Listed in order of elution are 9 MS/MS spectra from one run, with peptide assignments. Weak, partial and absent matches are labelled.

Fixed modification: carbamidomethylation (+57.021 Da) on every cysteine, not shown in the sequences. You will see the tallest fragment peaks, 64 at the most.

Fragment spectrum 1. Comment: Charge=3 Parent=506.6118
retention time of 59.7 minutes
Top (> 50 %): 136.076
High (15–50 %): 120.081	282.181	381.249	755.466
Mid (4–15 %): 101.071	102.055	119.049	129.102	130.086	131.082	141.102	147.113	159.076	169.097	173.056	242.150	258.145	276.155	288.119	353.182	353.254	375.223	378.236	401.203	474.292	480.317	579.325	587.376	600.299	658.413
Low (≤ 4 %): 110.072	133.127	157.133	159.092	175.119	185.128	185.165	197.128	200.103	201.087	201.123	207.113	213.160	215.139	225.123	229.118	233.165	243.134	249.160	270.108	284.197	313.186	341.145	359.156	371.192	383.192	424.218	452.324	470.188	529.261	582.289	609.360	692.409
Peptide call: SAELQAYPALVVEK
Reliability: 0.99
Protein: DNA-dependent protein kinase catalytic subunit (PRKDC, P78527); Protein's organism: Homo sapiens; Measured neutral mass: 1516.814 Da; Order taken from the database: S1-A2
Ion assignments: immonium Q 101.071 | immonium E 102.055 | y1-H2O 129.102 | y1-NH3 130.086 | a2 131.082 | immonium Y 136.076 | int PA-CO 141.102 | y1 147.113 | int AL-CO 157.133 | b2 159.076 | int PA 169.097 | int AL 185.128 | int LV-CO 185.165 | int QA 200.103 | int AE 201.087 | int VE-CO 201.123 | int LV 213.160 | int EL-CO 215.139 | int EL-H2O 225.123 | int VE 229.118 | int LQ 242.150 | int EL 243.134 | y2-H2O 258.145 | b3-H2O 270.108 | y2 276.155 | int PAL 282.181 | int ALV 284.197 | b3 288.119 | int LQA 313.186 | int ELQ-H2O 353.182 | int ELQ 371.192 | y3 375.223 | y7 2+ 378.236 | int PALV 381.249 | b4-H2O 383.192 | b4 401.203 | y4 474.292 | int PALVV 480.317 | b5 529.261 | b6-H2O 582.289 | y5 587.376 | b6 600.299 | int PALVVE 609.360 | y6 658.413 | y7 755.466

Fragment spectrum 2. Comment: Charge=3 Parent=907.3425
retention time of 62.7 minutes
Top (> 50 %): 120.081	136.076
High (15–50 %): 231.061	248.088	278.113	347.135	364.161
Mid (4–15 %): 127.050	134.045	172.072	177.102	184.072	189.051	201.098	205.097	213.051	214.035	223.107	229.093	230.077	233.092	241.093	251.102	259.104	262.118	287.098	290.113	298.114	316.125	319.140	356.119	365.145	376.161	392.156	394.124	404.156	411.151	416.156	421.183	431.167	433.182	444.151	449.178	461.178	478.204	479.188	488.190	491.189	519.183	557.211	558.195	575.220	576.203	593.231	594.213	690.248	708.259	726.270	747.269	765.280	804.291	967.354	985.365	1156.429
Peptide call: GGGGYGGSGDGYNGFGNDGSNFGGGGSYND
Reliability: 0.90
Measured neutral mass: 2719.006 Da; Order taken from the database: G7-S8, G9-D10, G11-Y12, N13-G14, F15-F22, G23-S27
Ion assignments: immonium F 120.081 | y1 134.045 | immonium Y 136.076 | b3 172.072 | int GF-CO 177.102 | a4 201.098 | int GF 205.097 | int SY-CO 223.107 | b4 229.093 | y2-H2O 230.077 | y2-NH3 231.061 | int SY-H2O 233.092 | int GSN-H2O 241.093 | y2 248.088 | int SY 251.102 | int GSN 259.104 | int NF 262.118 | int YN 278.113 | int GND 287.098 | int NGF 319.140 | int SYN-H2O 347.135 | a5 364.161 | int SYN 365.145 | int NGFG 376.161 | b5 392.156 | y3-NH3 394.124 | y3 411.151 | a6 421.183 | b6-H2O 431.167 | b6 449.178 | b7-H2O 488.190 | b8-H2O 575.220 | b8 593.231 | y6-H2O 594.213 | y8-H2O 708.259 | y8 726.270 | b10-H2O 747.269 | b10 765.280 | b11-H2O 804.291 | b12-H2O 967.354 | b12 985.365 | b14 1156.429

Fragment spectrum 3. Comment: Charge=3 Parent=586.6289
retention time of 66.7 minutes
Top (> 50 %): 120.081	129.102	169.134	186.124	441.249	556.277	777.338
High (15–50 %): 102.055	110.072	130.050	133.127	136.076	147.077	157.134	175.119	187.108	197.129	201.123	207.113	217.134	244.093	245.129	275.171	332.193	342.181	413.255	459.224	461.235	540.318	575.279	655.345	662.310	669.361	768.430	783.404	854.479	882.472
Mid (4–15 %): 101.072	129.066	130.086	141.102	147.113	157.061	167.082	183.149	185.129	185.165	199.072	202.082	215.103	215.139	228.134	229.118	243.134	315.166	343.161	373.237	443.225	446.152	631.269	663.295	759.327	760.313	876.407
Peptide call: VPPFVDLNVN(+0.98)SNEGKQ
Reliability: 0.95
Protein: ATP-dependent RNA helicase DDX18 (DDX18, Q9NVP1); Protein's organism: Homo sapiens; Measured neutral mass: 1756.865 Da; Order taken from the database: V1-P2, P3-F4
Ion assignments: immonium Q 101.072 | immonium E 102.055 | immonium F 120.081 | y1-H2O 129.066 | y1-NH3 130.050 | y1 147.077 | a2 169.134 | int GK 186.124 | int VD-CO 187.108 | b2 197.129 | int DL-CO 201.123 | int SN 202.082 | int VD 215.103 | int PF-CO 217.134 | int LN 228.134 | int DL 229.118 | int NE 244.093 | int PF 245.129 | y2 275.171 | y3-NH3 315.166 | y3 332.193 | int PPF 342.181 | int DLN 343.161 | a4 413.255 | b4 441.249 | y4-H2O 443.225 | int N(+0.98)SNE 446.152 | int PFVD 459.224 | y4 461.235 | b5 540.318 | int PPFVD 556.277 | y5 575.279 | b6 655.345 | y6 662.310 | int PPFVDL 669.361 | y7-H2O 759.327 | y7-NH3 760.313 | b7 768.430 | y7 777.338 | a8 854.479 | y8 876.407 | b8 882.472

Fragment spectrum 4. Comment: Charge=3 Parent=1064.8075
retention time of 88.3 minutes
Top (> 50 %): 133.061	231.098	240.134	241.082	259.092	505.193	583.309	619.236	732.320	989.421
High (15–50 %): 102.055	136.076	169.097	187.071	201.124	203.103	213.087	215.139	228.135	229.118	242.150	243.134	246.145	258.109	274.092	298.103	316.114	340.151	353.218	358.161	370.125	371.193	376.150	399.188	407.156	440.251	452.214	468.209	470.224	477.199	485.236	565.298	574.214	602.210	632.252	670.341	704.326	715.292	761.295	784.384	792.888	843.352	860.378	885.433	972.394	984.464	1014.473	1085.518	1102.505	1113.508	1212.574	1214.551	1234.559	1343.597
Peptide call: TEPAALSSQEAEEVEEEGAPDYENLQELN at M+1
Reliability: 0.90
Protein: Linker for activation of T-cells family member 1 (LAT, O43561); Protein's organism: Homo sapiens; Measured neutral mass: 3191.401 Da (M+1 peak); Order taken from the database: T1-E2, P3-A4, S8-Q9, V14-A19, P20-E27
Ion assignments: immonium E 102.055 | y1 133.061 | immonium Y 136.076 | a2 203.103 | b2-H2O 213.087 | y2-H2O 228.135 | y2-NH3 229.118 | b2 231.098 | int PAA 240.134 | y2 246.145 | int EGA 258.109 | int EEG-H2O 298.103 | int EEG 316.114 | int PAAL 353.218 | y3-NH3 358.161 | a4 371.193 | int PDY 376.150 | b4 399.188 | int YEN 407.156 | int PAALS 440.251 | b5-H2O 452.214 | b5 470.224 | y4-H2O 485.236 | int PDYE 505.193 | b6-H2O 565.298 | b6 583.309 | int PDYEN 619.236 | b7 670.341 | int PDYENL 732.320 | b9 885.433 | b10 1014.473 | b11 1085.518 | b12 1214.551 | y10 1234.559 | b13 1343.597

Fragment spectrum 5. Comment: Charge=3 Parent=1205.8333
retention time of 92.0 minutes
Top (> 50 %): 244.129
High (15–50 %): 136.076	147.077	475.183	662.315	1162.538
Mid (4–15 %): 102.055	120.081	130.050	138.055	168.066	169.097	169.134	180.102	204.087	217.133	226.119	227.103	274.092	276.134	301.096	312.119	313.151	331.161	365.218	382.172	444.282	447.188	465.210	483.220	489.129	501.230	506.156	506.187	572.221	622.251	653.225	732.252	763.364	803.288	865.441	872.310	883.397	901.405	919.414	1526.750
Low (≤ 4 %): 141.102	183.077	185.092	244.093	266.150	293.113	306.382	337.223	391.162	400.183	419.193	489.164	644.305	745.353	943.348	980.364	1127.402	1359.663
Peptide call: Q(+0.98)AEYFQDDMPESEECASAPAPVPQSSTPFSSPQ
Reliability: 0.50
Other possibilities: QAEYFQ(+0.98)DDMPESEECASAPAPVPQSSTPFSSPQ, probability 0.05; anything else, probability 0.45
The peaks do not settle the modification site.
Measured neutral mass: 3614.478 Da
Ion assignments, taking the likeliest candidate: a1 102.055 | immonium F 120.081 | y1-NH3 130.050 | immonium Y 136.076 | int AP-CO 141.102 | y1 147.077 | int AP 169.097 | b2-H2O 183.077 | int SP 185.092 | y2-H2O 226.119 | y2-NH3 227.103 | int QD 244.093 | y2 244.129 | int PAP 266.150 | int FQ 276.134 | int EY 293.113 | b3-H2O 312.119 | y3-H2O 313.151 | y3 331.161 | int PAPV 365.218 | int FQD 391.162 | y4-H2O 400.183 | int PFSS 419.193 | b4-H2O 475.183 | int PQSST 501.230 | int SEEC 506.156 | int FQDD 506.187 | int PESEE 572.221 | b5-H2O 622.251 | y6-H2O 644.305 | y6 662.315 | int PESEEC 732.252 | y7-H2O 745.353 | y7 763.364 | y9-H2O 919.414 | b8-H2O 980.364 | y11 1162.538 | y15 1526.750

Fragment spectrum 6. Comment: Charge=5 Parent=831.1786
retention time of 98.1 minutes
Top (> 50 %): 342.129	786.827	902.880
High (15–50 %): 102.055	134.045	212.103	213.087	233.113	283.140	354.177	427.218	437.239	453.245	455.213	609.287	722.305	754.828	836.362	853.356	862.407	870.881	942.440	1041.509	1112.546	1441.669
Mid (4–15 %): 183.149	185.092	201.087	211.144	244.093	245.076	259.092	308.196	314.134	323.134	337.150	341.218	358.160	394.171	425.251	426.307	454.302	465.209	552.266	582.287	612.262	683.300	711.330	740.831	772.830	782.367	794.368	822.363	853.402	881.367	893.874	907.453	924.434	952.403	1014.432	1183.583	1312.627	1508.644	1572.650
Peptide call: LGLGIDEDEVAAEEPNAAVPDEIPPLEGDEDASRM(+15.99)EEVD
Reliability: 0.90
Protein: Heat shock protein HSP 90-beta (HSP90AB1, P08238); Protein's organism: Homo sapiens; Measured neutral mass: 4150.857 Da; Order taken from the database: L1-G4, D6-E9, P15-I23, P24-D31, S33-E37
Ion assignments: immonium E 102.055 | y1 134.045 | y2 233.113 | int PNA 283.140 | int IPP 308.196 | b4 341.218 | int PDE 342.129 | int PNAA 354.177 | int IDE 358.160 | a5 426.307 | int EIPP 437.239 | int PNAAV 453.245 | b5 454.302 | int PDEI 455.213 | int PDEIP 552.266 | int PPLEGD 609.287 | y16-CH4SO 2+ 870.881 | y7 881.367 | y16-H2O 2+ 893.874 | y16 2+ 902.880 | b9-H2O 924.434 | b9 942.440 | y8 952.403 | b10 1041.509 | b11 1112.546 | b12 1183.583 | b13 1312.627 | b14 1441.669

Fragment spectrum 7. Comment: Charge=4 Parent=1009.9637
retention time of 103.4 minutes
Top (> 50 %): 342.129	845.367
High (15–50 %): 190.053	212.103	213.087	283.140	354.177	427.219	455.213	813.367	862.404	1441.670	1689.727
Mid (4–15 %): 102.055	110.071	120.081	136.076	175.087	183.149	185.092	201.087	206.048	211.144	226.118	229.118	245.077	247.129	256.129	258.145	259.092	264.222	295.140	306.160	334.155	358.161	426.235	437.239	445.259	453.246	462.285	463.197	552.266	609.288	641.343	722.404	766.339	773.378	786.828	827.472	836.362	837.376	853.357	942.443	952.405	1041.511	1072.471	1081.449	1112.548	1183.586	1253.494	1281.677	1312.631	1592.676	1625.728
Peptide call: LGLGIDEDEVAAEEPNAAVPDEIPPLEGDEDASRM(+15.99)EEV
Reliability: 0.90
Protein: Heat shock protein HSP 90-beta (HSP90AB1, P08238); Protein's organism: Homo sapiens; Measured neutral mass: 4035.826 Da; Order taken from the database: L1-E9, P15-V19, P20-I23, P25-E27, G28-D29, S33-E36, E37-V38
Ion assignments: immonium E 102.055 | y2-H2O 229.118 | y2 247.129 | int PNA 283.140 | int PDE 342.129 | int PNAA 354.177 | y3-H2O 358.161 | int EIPP 437.239 | int PNAAV 453.246 | int PDEI 455.213 | int PDEIP 552.266 | int PPLEGD 609.288 | y6 766.339 | y7-CH4SO 773.378 | y15-CH4SO 2+ 813.367 | y15-H2O 2+ 836.362 | y7 837.376 | y15 2+ 845.367 | b9 942.443 | y8 952.405 | b10 1041.511 | y19 2+ 1072.471 | y9 1081.449 | b11 1112.548 | b12 1183.586 | y11 1253.494 | b13 1312.631 | b14 1441.670 | y14 1592.676 | y15-CH4SO 1625.728 | y15 1689.727

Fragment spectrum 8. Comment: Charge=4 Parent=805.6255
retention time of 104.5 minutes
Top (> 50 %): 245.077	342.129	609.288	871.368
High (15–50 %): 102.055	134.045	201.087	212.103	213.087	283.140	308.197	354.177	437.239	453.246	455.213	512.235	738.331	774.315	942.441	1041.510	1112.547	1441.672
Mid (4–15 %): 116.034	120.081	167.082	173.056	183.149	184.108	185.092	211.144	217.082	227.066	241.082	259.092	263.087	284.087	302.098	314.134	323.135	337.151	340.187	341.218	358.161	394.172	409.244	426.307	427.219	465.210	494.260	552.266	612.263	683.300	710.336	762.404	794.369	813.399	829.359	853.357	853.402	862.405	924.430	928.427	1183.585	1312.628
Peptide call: LGLGIDEDEVAAEEPNAAVPDEIPPLEGDED at M+1
Reliability: 0.90
Protein: Heat shock protein HSP 90-beta (HSP90AB1, P08238); Protein's organism: Homo sapiens; Measured neutral mass: 3218.473 Da (M+1 peak); Order taken from the database: L1-G4, I5-D8, P15-I23, P25-D29
Ion assignments: immonium E 102.055 | y1-H2O 116.034 | y1 134.045 | y2-H2O 245.077 | y2 263.087 | int PNA 283.140 | int EGD-H2O 284.087 | int EGD 302.098 | int IPP 308.197 | int EIP 340.187 | b4 341.218 | int PDE 342.129 | int PNAA 354.177 | int IDE 358.161 | int EIPP 437.239 | int PNAAV 453.246 | int PDEI 455.213 | int PPLEG 494.260 | int PLEGD 512.235 | int PDEIP 552.266 | int PPLEGD 609.288 | y7 774.315 | b8 813.399 | y8-H2O 853.357 | y8 871.368 | b9-H2O 924.430 | b9 942.441 | b10 1041.510 | b11 1112.547 | b12 1183.585 | b13 1312.628 | b14 1441.672

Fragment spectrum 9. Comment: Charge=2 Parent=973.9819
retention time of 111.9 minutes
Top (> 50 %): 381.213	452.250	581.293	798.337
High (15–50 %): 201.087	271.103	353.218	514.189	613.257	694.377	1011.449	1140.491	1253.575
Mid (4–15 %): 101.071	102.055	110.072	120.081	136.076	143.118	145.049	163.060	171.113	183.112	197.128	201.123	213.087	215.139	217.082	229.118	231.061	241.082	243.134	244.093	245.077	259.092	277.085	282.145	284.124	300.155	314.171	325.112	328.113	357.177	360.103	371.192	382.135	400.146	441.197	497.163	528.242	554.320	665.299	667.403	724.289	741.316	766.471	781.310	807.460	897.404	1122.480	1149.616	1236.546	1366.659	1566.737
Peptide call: (-17.03)-QVAVAELLENVGQVNEHD
Reliability: 0.90
Protein: Wolframin (WFS1, O76024); Protein's organism: Homo sapiens; Measured neutral mass: 1945.949 Da; Order taken from the database: Q1-A3, H17-D18
Ion assignments: immonium Q 101.071 | immonium E 102.055 | immonium H 110.072 | int VA-CO 143.118 | int VA 171.113 | a2 183.112 | int AE 201.087 | int EL-CO 215.139 | int EL 243.134 | int EN 244.093 | y2 271.103 | b3 282.145 | int VAE 300.155 | int AEL 314.171 | a4 353.218 | int LEN 357.177 | int AVAE 371.192 | b4 381.213 | y3-H2O 382.135 | y3 400.146 | b5 452.250 | y4-NH3 497.163 | y4 514.189 | b6 581.293 | y5 613.257 | b7 694.377 | y6-NH3 724.289 | y6 741.316 | y7-NH3 781.310 | y7 798.337 | b8 807.460 | y8 897.404 | y9 1011.449 | y10-H2O 1122.480 | y10 1140.491 | b11 1149.616 | y11-NH3 1236.546 | y11 1253.575 | y12 1366.659 | y14 1566.737

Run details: Species sampled: Homo sapiens. The study maps site-specific nuclear protein phosphorylation in resting T lymphocytes and in T lymphocytes stimulated with IL-2 for five minutes. SILAC labelling mixes both states in every run, and phosphopeptides were enriched with TiO2. The experiment was done in three biological replicates, each fractionated into several runs. Conditions of this sample: material: T lymphocyte nuclei; silac mix: resting vs IL-2 stimulated 5 min. Fragmentation method: HCD.